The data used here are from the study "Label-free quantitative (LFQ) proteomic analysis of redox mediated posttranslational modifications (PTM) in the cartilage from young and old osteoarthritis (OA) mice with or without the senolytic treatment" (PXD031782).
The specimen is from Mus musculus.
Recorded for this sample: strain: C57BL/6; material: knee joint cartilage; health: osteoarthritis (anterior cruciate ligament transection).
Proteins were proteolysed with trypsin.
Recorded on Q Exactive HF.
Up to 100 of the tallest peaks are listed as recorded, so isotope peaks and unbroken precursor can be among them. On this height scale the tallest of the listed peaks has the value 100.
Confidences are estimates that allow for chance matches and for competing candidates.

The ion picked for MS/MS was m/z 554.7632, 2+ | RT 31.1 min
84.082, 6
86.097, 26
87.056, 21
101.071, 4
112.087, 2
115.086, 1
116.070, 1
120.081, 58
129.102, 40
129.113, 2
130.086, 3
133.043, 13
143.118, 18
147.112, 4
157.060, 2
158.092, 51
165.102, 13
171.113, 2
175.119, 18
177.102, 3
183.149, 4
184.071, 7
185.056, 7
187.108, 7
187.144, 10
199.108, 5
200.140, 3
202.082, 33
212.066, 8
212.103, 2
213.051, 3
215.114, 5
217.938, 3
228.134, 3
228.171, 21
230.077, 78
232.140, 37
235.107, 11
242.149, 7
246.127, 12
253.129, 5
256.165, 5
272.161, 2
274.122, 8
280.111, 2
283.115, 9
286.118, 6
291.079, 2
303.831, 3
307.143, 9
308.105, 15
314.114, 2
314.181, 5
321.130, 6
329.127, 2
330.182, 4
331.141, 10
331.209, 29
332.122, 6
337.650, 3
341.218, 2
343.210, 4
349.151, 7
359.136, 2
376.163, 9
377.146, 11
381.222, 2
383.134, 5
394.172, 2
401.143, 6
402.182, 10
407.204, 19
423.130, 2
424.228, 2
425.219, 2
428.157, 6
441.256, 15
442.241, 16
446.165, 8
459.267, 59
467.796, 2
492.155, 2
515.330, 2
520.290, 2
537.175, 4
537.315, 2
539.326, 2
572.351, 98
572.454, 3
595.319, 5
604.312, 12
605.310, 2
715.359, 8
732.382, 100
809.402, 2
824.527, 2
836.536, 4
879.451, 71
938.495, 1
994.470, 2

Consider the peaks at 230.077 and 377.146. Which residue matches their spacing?
That is a gap of 147.069, so it matches phenylalanine (F) (residue mass 147.068).

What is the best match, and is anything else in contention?
[+57.0215]-GDFC[+57.0215]IQVGR
Assignment confidence: probable, 90%

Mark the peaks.
- 732.382: y6
- 572.351: y5
- 230.077: b2
- 879.451: y7
- 459.267: y4
- 120.081: imm(F)
- 158.092: y1-NH3
- 232.140: y2
- 202.082: a2
- 331.209: y3
- 86.097: imm(L/I)
- 87.056: a1
- 175.119: y1
- 442.241: y4-NH3
- 308.105: int. FC[+57.0215]
- 441.256: y4-H2O
- 133.043: imm(C(cam))
- 246.127: int. C[+57.0215]I-CO
- 377.146: b3
- 402.182: int. C[+57.0215]IQ
- 212.066: b2-H2O
- 274.122: int. C[+57.0215]I
- 715.359: y6-NH3
- 349.151: a3
- 242.149: int. IQ
- 314.181: y3-NH3
- 215.114: y2-NH3
- 537.175: b4
- 101.071: imm(Q)
- 200.140: int. QV-CO
- 228.134: int. QV
- 994.470: y8
- 423.130: int. DFC[+57.0215]
- 112.087: imm(R-NH3)
- 280.111: int. FC[+57.0215]-CO
- 341.218: int. IQV
- 359.136: b3-H2O
- 129.113: imm(R)

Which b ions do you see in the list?
b2, b3 and b4.

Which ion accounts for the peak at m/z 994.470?
The signal at m/z 994.470 is annotated y8: the last 8 residues (DFCIQVGR), charge 1+.

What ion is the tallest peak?
What appears at m/z 732.382 is y6, namely the last 6 residues (CIQVGR), charge 1+.